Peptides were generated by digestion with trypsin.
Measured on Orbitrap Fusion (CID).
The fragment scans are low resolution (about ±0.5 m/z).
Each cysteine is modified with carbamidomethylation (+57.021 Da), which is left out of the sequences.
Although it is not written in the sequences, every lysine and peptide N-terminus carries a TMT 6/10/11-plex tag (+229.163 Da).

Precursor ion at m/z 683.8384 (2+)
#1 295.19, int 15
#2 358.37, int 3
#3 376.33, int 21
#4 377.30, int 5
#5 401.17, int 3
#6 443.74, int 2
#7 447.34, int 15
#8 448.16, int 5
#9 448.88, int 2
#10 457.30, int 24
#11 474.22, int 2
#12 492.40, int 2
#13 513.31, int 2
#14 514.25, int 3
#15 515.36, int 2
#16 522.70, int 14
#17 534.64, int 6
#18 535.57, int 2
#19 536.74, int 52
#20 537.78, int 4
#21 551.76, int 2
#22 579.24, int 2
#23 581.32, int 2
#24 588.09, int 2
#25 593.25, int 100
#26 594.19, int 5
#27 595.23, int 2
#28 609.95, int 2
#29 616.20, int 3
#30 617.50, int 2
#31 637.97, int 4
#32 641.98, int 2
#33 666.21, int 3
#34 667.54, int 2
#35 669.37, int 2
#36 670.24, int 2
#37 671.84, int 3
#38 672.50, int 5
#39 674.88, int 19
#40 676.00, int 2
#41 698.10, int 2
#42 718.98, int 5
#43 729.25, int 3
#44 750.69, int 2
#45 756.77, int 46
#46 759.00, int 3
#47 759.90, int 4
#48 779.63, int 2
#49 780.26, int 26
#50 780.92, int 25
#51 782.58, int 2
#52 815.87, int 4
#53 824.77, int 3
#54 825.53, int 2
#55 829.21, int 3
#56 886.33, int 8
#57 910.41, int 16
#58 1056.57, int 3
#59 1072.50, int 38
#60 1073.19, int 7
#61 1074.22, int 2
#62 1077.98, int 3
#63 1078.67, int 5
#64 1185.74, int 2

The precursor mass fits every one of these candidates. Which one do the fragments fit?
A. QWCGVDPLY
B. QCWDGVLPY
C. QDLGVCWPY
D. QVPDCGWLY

D, peptide QVPDCGWLY. Matched fragment ions of the b and y series: 4 for A, 2 for B, 3 for C and 11 for D.

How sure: 0.99
Ions assigned: 295.19 is y(2); 358.37 is b(1); 457.30 is b(2); 669.37 is b(4); 674.88 is precursor-H2O^2; 886.33 is b(6); 910.41 is y(7); 1072.50 is b(7)